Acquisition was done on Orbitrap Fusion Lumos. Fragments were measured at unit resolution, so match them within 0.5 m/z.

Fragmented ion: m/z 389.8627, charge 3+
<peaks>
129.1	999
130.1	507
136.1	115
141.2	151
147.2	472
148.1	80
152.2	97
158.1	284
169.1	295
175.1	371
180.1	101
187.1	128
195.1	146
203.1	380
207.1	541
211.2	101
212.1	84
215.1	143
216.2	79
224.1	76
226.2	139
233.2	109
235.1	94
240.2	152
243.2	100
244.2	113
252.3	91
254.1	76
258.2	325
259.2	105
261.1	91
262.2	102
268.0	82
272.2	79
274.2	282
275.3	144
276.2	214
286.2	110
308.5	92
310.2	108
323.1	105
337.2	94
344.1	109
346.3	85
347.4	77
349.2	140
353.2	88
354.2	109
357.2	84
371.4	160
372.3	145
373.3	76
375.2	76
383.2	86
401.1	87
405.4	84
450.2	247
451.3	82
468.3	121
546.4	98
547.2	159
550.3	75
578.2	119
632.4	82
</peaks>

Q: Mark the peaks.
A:
y1 +K	147.2
y2 +E	276.2
y5 +DKL	632.4
b2 +M[Oxidation]I	261.1
y1-H2O	129.1
a2	233.2

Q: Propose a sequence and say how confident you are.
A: M[Oxidation]IM[Oxidation]QDKLEK - very high, 99%

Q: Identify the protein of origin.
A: Heat shock 70 kDa protein 4L (Hspa4l, P48722), residues 607 to 615; the same sequence is also encoded elsewhere (other genes: 2).

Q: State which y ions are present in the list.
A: y1, y2 and y5.

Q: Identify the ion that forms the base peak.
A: That peak, m/z 129.1, is y1-H2O: the last residue (K), charge 1+ after loss of water.

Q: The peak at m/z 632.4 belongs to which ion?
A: Ion y5 is the peak at m/z 632.4: the last 5 residues (DKLEK), charge 1+.